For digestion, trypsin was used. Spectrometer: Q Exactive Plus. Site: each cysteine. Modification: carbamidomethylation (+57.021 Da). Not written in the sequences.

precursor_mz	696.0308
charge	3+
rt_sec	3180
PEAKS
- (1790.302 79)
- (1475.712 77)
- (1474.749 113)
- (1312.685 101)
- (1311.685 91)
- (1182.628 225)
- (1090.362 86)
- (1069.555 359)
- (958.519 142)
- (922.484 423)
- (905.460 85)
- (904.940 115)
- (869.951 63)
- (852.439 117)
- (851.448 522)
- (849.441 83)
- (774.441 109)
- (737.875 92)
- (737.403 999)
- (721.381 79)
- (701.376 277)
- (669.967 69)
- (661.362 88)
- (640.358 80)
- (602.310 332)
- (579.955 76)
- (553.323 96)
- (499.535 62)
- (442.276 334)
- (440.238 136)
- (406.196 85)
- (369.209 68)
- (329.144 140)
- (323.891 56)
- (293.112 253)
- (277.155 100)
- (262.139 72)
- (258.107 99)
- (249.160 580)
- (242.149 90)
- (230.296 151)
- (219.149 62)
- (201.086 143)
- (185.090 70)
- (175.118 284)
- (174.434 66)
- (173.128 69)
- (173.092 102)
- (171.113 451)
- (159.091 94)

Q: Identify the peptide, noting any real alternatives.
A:
  VAAEQLYELFANPSLHQR (99%)

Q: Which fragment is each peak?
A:
| m/z | ion |
|---|---|
| 175.118 | y1+ |
| 440.238 | y3+ |
| 553.323 | y4+ |
| 640.358 | y5+ |
| 737.403 | y6+ |
| 369.209 | y6++ |
| 851.448 | y7+ |
| 922.484 | y8+ |
| 1069.555 | y9+ |
| 1182.628 | y10+ |
| 1311.685 | y11+ |
| 1474.749 | y12+ |
| 737.875 | y12++ |
| 171.113 | b2+ |
| 242.149 | b3+ |
| 905.460 | y8-NH3+ |
| 849.441 | y14-H2O++ |
| 173.092 | AE-CO internal |
| 185.090 | PS internal |
| 201.086 | AE internal |
| 249.160 | LY-CO internal |
| 258.107 | EQ internal |
| 277.155 | LY internal |
| 293.112 | YE internal |
| 329.144 | AEQ internal |
| 406.196 | LYE internal |
| 1312.685 | y11+ M+1 |

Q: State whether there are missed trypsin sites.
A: No, none.

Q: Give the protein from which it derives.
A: Signal recognition particle receptor subunit beta (TGGT1_264440, A0A125YKE8), residues 236 to 253.

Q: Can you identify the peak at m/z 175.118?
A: m/z: 175.118 | Ion: y1+ | Description: the last residue (R), charge 1+